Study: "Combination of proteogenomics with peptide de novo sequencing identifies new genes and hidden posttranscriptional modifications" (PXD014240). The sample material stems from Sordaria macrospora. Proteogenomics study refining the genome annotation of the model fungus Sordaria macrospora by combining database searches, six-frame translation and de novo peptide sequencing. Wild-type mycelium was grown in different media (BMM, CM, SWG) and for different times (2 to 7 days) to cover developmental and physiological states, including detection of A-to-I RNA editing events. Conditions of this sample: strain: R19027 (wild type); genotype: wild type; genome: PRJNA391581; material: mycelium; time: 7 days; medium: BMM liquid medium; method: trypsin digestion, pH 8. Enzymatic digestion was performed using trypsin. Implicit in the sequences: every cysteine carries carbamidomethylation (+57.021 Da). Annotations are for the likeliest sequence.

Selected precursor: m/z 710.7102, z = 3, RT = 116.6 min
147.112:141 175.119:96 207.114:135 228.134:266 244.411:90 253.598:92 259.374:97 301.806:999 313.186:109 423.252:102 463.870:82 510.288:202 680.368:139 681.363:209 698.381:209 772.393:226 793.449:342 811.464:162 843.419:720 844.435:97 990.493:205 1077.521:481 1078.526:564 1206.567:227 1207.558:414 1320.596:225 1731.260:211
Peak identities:
- 147.11: y1
- 510.29: y4
- 772.39: y6
- 843.42: y7
- 990.49: y8
- 1077.52: y9
- 1206.57: y10
- 228.13: b2
- 698.38: b7
- 811.46: b8
- 680.37: b7-H2O
- 681.36: b7-NH3
- 793.45: b8-H2O
- 313.19: internal AQL
- 1078.53: y9+i
Rank 1: LNTAVAQLLESFAM[Dioxidation]VSYLK
ID confidence: 90%
Runners-up: none
Mods: dioxidation on M14
Chemical formula: C96H156N22O30S
Explained intensity: 61%
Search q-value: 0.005
Source protein: GPN-loop GTPase 3 (SMACR_04317, A0A8S9A500)
Protein's organism: Sordaria macrospora
Measured neutral mass: 2129.109 Da
Order not shown by the fragments: L1-N2, T3-Q7, M14-V15, S16-L18